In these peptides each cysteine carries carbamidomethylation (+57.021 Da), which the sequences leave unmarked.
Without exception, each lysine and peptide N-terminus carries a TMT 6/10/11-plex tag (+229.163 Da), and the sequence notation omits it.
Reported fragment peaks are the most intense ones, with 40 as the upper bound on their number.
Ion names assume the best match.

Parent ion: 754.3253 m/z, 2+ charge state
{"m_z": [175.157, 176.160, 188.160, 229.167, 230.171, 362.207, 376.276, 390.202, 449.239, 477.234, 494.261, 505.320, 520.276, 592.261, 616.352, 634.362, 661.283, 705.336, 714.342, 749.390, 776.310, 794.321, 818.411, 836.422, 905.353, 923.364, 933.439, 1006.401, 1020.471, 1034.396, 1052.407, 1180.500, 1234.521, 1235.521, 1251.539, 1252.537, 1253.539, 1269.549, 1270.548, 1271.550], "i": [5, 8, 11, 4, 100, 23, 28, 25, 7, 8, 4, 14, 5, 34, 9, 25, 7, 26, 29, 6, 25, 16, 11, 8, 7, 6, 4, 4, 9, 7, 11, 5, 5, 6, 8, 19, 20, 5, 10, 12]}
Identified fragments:
| m/z | ion |
|---|---|
| 376.276 | y1 +K |
| 505.320 | y2 +E |
| 634.362 | y3 +E |
| 749.390 | y4 +D |
| 390.202 | b1 +C |
| 477.234 | b2 +S |
| 592.261 | b3 +D |
| 616.352 | y3-18 |
| 818.411 | y5-98 |
| 933.439 | y6-98 |
| 1020.471 | y7-98 |
| 661.283 | b4-98 |
| 776.310 | b5-98 |
| 905.353 | b6-98 |
| 1034.396 | b7-98 |
| 362.207 | a1 |
| 449.239 | a2 |
| 705.336 | parent-98(2+) |
| 230.171 | tag ion |
Candidate peptides: {"CSDS(ph)DEEK": "very strong, 99%"}
Modified residues: phosphorylation on S4 | Formula: C51[13C]8H97N12[15N]2O27PS | Calculated monoisotopic mass: 1506.6315 Da | Precursor mass error: +3.0 ppm | From protein: Clathrin interactor 1 (Clint1, Q99KN9) | Position in protein: 239-246 | Residues whose order the peaks leave open: none

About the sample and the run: Species: Mus musculus.